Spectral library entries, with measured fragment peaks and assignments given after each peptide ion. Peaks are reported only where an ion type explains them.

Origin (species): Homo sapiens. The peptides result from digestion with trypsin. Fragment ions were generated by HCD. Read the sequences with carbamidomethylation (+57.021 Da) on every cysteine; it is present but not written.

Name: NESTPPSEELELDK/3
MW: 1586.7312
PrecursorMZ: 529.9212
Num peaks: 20
102.055 88 imm(E)
129.102 100 y1-H2O+
130.086 36 y1-NH3+
147.113 89 y1+
216.098 31 a2+
226.083 12 b2-H2O+
244.093 32 b2+
244.130 10 y2-H2O+
262.139 56 y2+
375.223 31 y3+
414.161 32 b4-H2O+
432.170 10 b4+
486.253 10 y4-H2O+
504.269 34 y4+
569.787 62 y10-H2O++
578.792 43 y10++
617.349 21 y5+
746.385 29 y6+
875.425 22 y7+
962.469 22 y8+
Estimated probability: 99%

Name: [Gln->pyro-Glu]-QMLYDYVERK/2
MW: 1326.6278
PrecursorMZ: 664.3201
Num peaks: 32
101.071 5 imm(Q)
102.055 7 imm(E)
104.053 8 imm(M)
129.103 66 y1-H2O+
130.086 14 y1-NH3+
136.076 100 imm(Y)
147.113 17 y1+
243.080 4 b2+
249.160 9 int. LY-CO
251.102 7 int. YD-CO
277.154 5 int. LY
279.098 13 int. YD
303.214 18 y2+
328.168 10 a3+
347.697 5 y5++
356.164 32 b3+
392.182 18 int. LYD
432.258 19 y3+
486.743 22 y7++
491.233 7 a4+
519.226 6 b4+
531.327 34 y4+
543.285 12 y8++
548.279 4 int. YVER
634.255 13 b5+
694.390 61 y5+
791.407 10 y6-H2O+
809.416 91 y6+
954.462 5 y7-H2O+
955.462 5 y7-H2O+ isotope
972.478 49 y7+
1181.525 4 b9+
Estimated probability: 99%

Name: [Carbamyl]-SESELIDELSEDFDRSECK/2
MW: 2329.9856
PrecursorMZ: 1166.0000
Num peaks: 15
242.077 8 b2-H2O+
307.142 10 y2+
329.112 9 b3-H2O+
458.151 38 b4-H2O+
476.163 52 b4+
589.245 53 b5+
679.314 27 y5+
702.328 16 b6+
757.817 17 y12++
941.415 34 y7+
1157.494 100 p-NH3++
1272.525 50 y10+
1385.590 16 y11+
1514.642 18 y12+
1629.664 50 y13+
Estimated probability: 99%